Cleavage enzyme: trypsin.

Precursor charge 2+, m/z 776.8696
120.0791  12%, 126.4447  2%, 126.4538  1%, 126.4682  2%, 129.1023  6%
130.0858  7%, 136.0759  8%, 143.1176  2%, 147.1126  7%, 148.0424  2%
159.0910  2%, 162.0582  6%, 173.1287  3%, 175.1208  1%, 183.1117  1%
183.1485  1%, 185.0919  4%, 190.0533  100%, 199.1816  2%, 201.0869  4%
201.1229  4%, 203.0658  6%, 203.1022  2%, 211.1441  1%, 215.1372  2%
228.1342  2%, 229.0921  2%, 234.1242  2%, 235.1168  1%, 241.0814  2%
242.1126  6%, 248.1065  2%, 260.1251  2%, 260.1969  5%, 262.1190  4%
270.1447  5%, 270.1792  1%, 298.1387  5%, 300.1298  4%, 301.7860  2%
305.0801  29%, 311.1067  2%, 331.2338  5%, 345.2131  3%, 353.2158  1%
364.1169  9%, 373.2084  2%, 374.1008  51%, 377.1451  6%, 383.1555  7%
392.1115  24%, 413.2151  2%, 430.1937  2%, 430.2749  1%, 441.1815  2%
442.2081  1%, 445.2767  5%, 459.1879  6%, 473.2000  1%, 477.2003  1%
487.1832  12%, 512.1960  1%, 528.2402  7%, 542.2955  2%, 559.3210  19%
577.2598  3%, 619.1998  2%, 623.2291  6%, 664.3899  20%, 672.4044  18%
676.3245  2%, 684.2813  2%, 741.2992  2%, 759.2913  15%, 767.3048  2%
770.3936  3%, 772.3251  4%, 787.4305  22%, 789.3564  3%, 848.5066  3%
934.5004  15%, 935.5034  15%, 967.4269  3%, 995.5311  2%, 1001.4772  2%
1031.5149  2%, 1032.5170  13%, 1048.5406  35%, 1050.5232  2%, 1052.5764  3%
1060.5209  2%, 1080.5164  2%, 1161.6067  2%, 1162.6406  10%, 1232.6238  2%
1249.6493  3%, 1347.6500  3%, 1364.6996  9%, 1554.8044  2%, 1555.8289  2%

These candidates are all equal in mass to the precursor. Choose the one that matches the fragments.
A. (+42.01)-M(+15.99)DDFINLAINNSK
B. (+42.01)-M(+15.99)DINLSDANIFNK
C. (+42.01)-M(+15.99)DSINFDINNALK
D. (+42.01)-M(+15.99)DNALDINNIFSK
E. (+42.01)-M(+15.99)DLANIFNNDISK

The peptide is (+42.01)-M(+15.99)DSINFDINNALK (C). In terms of matched b and y ions, the counts are 3 for A, 3 for B, 12 for C, 3 for D and 3 for E.

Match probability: 0.99
Fragment assignments: 147.1126: y1 +K; 260.1969: y2 +L; 331.2338: y3 +A; 445.2767: y4 +N; 559.3210: y5 +N; 672.4044: y6 +I; 787.4305: y7 +D; 934.5004: y8 +F; 1048.5406: y9 +N; 190.0533: b1 +(+42.01)-M(+15.99); 305.0801: b2 +D; 392.1115: b3 +S; 129.1023: y1-H2O; 130.0858: y1-NH3; 542.2955: y5-NH3; 1031.5149: y9-NH3; 241.0814: b2-CH4SO; 374.1008: b3-H2O; 487.1832: b4-H2O; 162.0582: a1; 364.1169: a3; 173.1287: int SI-CO; 183.1117: int SI-H2O; 201.1229: int SI; 203.0658: int DS; 228.1342: int IN; 229.0921: int NN; 234.1242: int NF-CO; 262.1190: int NF; 300.1298: int NNA; 377.1451: int NFD; 413.2151: int INNA; 430.1937: int DSIN; 120.0791: imm. F; 935.5034: y8 isotope
Probable co-eluting peptide: TTGIVLDSGDGVTHVVPIYEGFALPHAIAR/4 at m/z 777.16, with 175.1208: y1; 203.1022: b2; 260.1251: b3; 373.2084: b4; 430.2749: y4; 664.3899: y6; 848.5066: y8